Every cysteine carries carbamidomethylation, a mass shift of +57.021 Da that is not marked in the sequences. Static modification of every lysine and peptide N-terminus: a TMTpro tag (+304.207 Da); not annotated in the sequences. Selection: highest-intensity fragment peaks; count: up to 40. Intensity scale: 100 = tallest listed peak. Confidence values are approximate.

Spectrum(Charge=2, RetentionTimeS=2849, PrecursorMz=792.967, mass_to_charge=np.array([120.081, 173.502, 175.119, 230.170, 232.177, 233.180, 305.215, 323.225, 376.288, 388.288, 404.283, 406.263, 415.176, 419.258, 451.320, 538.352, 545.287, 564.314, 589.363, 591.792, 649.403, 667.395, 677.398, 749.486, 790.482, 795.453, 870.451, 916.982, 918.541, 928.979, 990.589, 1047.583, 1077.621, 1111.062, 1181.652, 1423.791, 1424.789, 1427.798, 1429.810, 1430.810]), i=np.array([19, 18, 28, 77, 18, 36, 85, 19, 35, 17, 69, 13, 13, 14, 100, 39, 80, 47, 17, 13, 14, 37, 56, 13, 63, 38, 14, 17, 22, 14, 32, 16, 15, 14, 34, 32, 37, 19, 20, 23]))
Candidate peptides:
1) VCLIQESK, secure
Mods: only the fixed ones
Molecular formula: C57[13C]14H123N13[15N]4O20S
Calculated mass: 1583.9202 Da
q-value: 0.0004
Taxon: Rattus norvegicus
Fragment ions: 305.215 [cleaved tag]; 376.288 [a1]; 404.283 [b1]; 451.320 [y1]; 538.352 [y2]; 564.314 [b2]; 649.403 [a3]; 667.395 [y3]; 677.398 [b3]; 790.482 [b4]; 795.453 [y4]; 918.541 [b5]; 1047.583 [b6]; 1181.652 [y7]

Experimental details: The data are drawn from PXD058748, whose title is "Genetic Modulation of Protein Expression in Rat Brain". Species: Rattus norvegicus. Protein digestion was performed with trypsin. MS/MS on Orbitrap Fusion, fragmentation by HCD.